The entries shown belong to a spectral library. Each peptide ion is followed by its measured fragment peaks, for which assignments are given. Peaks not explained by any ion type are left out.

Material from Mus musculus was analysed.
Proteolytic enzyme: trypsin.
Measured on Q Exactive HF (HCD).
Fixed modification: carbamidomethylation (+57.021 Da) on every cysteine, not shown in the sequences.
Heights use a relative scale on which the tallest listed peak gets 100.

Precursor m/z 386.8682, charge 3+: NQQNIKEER
112.087:8% imm. R-NH3
158.093:17% y1-NH3
175.119:100% y1
225.099:7% b2-H2O
226.082:12% b2-NH3
272.640:9% y4-NH3 2+
281.153:12% y4 2+
286.151:10% y2-H2O
304.162:48% y2
394.718:7% y6 2+
415.193:16% y3-H2O
433.205:67% y3
449.741:8% y7-H2O 2+
450.233:13% y7-NH3 2+
561.300:39% y4
674.384:14% y5
How sure: 0.99

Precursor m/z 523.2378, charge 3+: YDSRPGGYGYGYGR
112.087:3% imm. R-NH3
136.076:100% imm. Y
158.093:8% y1-NH3
175.119:15% y1
215.114:5% y2-NH3
232.141:4% y2
251.103:4% a2
279.098:2% b2
359.168:3% DSR internal
395.204:4% y3
452.226:27% y4
615.290:6% y5
645.306:9% y12 2+
645.807:10% y12 2+ M+1
672.311:11% y6
702.819:5% y13 2+
705.332:4% a7
733.327:4% b7
925.417:3% a9
949.419:3% y9
953.414:4% b9
1046.472:10% y10
How sure: 0.99

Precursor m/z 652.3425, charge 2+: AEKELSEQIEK
129.103:100% y1-H2O
130.087:13% y1-NH3
147.113:15% y1
173.092:22% a2
199.072:3% SE-H2O internal
201.087:7% b2
215.140:5% EL-CO internal
217.082:6% SE internal
240.098:3% EQ-H2O internal
243.134:2% EL internal
258.109:5% EQ internal
258.145:27% y2-H2O
276.156:13% y2
311.171:2% b3-H2O
327.130:3% SEQ-H2O internal
329.182:5% b3
345.141:9% SEQ internal
353.182:2% EQI-H2O internal
371.193:3% EQI internal
371.229:4% y3-H2O
389.240:9% y3
440.215:12% b4-H2O
441.198:5% b4-NH3
458.225:22% b4
500.271:5% y4-NH3
517.299:6% y4
553.300:3% b5-H2O
571.310:6% b5
646.341:5% y5
715.361:5% y6-H2O
733.374:20% y6
828.445:6% y7-H2O
846.458:27% y7
915.444:3% b8
916.443:3% b8 M+1
957.490:7% y8-H2O
975.501:25% y8
1103.592:6% y9
How sure: 0.99

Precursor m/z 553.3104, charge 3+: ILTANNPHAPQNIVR
110.072:28% imm. H
158.093:8% y1-NH3
175.119:22% y1
199.181:43% a2
227.176:10% b2
274.188:6% y2
306.156:6% PHA internal
340.162:6% PQN internal
467.765:9% y8 2+
516.292:13% y9 2+
709.403:7% y6-NH3
726.427:100% y6
797.464:70% y7
934.524:21% y8
1031.576:41% y9
How sure: 0.99